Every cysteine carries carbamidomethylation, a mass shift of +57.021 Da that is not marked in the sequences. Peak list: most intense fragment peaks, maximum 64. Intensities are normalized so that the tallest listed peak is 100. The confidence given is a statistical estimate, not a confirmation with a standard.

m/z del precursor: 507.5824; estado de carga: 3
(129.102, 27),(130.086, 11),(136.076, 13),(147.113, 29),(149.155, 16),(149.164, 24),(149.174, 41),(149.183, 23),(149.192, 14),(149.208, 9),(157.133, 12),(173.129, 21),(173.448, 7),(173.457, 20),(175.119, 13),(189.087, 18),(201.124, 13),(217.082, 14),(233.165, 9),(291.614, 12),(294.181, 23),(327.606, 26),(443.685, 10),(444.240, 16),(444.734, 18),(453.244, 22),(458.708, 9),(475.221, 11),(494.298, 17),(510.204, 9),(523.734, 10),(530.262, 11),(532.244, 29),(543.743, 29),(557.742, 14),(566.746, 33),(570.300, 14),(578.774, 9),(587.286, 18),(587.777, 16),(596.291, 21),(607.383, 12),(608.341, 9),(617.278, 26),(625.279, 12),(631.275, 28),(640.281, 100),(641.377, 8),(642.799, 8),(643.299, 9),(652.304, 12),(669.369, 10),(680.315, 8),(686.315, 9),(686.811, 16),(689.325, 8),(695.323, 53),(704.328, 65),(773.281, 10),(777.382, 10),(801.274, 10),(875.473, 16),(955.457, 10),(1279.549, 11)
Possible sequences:
1) ISENGDFILSLFK with a calcium ion in place of two protons (+37.947 Da); the site is not settled, 90%
Organism: Fusobacterium nucleatum
Fragment ions:
y1 +K 147.113
y2 +F 294.181
y4 +SL 494.298
y5 +L 607.383
y10++ 596.291
y12++ +SE 704.328
b2 +IS 201.124
b7 801.274
y1-H2O 129.102
y1-NH3 130.086
y9-H2O++ 530.262
y10-H2O++ 587.286
y10-NH3++ 587.777
y11-NH3++ 652.304
y12-H2O++ 695.323
a2 173.129
a7 773.281

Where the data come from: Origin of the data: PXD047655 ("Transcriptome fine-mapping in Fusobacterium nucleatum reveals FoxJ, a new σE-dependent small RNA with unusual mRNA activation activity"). The sample was sourced from Fusobacterium nucleatum subsp. nucleatum ATCC 23726. The sample: strain: ATCC 23726; material: cells; genome: NZ_CP028109.1. The digest was prepared with trypsin. Tandem mass spectra were obtained on Orbitrap Fusion by means of HCD fragmentation.